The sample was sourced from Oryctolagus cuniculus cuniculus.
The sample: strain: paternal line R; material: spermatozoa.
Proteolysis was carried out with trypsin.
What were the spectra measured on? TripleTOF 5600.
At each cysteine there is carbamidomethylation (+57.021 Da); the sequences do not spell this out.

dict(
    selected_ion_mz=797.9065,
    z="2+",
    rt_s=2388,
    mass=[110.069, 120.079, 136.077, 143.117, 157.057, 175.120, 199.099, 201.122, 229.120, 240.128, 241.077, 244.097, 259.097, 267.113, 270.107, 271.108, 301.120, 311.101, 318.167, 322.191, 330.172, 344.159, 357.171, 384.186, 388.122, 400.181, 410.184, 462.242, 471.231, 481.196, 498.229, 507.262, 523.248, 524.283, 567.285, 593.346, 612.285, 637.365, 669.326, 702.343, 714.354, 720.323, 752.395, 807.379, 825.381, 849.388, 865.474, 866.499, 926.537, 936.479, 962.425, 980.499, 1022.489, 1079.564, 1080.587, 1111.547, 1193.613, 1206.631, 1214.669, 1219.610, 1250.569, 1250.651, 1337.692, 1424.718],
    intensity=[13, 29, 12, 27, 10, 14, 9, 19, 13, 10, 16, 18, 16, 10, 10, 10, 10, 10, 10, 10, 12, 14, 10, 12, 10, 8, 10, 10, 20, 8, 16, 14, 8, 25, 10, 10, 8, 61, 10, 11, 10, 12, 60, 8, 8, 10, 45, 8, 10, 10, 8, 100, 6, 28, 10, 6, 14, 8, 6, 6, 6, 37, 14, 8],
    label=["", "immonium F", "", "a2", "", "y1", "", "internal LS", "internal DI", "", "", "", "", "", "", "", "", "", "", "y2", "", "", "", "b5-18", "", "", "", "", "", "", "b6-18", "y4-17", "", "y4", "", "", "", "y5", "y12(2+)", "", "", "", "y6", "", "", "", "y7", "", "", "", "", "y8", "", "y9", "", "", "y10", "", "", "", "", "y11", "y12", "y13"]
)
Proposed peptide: GLSSGNVDIDITTFR
Match confidence: firm
Other possibilities: none
PTMs: none
Formula: C68H111N19O25
Calculated mass: 1593.7999 Da
Precursor mass error: -0.9 ppm
Intensity explained: 56%
Backbone bonds with an ion: 12 of 14
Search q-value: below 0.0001